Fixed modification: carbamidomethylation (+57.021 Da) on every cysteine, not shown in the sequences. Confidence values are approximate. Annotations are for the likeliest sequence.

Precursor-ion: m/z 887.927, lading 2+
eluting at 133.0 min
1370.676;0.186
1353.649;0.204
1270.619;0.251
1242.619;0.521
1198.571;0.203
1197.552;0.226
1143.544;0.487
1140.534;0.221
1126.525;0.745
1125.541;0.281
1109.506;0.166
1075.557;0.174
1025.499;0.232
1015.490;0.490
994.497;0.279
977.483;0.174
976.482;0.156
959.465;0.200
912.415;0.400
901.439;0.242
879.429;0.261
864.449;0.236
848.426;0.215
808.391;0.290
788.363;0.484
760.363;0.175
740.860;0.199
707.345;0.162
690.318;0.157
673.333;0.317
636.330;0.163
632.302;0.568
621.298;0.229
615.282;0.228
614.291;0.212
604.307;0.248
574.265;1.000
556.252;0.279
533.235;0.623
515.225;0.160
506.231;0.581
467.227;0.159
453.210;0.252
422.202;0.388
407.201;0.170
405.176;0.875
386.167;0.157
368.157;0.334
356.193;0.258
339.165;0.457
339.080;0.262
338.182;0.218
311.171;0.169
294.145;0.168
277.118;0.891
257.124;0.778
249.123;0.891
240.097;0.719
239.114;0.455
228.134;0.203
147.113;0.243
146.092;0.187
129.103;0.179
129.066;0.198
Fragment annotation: 228.13 (int. QV), 239.11 (int. HT), 249.12 (y(2)), 257.12 (int. QQ), 277.12 (b(2)), 338.18 (int. VHT), 356.19 (int. QQV), 368.16 (int. EQQ-H2O), 386.17 (int. EQQ), 405.18 (b(3)), 453.21 (int. DVHT), 515.23 (b(4)-H2O), 533.24 (b(4)), 556.25 (y(5)-H2O), 574.27 (y(5)), 604.31 (a(5)), 614.29 (b(5)-H2O), 615.28 (b(5)-NH3), 632.30 (b(5)), 673.33 (y(6)), 740.86 (y(13)-H2O++), 760.36 (b(6)), 788.36 (y(7)), 901.44 (y(8)), 1015.49 (y(9)), 1125.54 (y(10)-H2O), 1126.53 (y(10)-NH3), 1143.54 (y(10)), 1242.62 (y(11)), 1353.65 (y(12)-NH3), 1370.68 (y(12))
ID: FEQQVQNLDVHTSVM - 99%
Modified residues: none
Calculated monoisotopic mass: 1773.8356 Da
Cleavages seen: 10 of 14
Precursor neutral mass: 1773.839 Da
Order not fixed by the main ion series: F1-E2, H11-S13, V14-M15

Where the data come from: Source species: Homo sapiens. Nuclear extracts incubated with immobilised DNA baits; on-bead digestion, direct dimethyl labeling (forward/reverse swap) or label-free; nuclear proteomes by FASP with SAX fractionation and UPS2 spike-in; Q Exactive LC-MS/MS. Peptide fragmentation: HCD.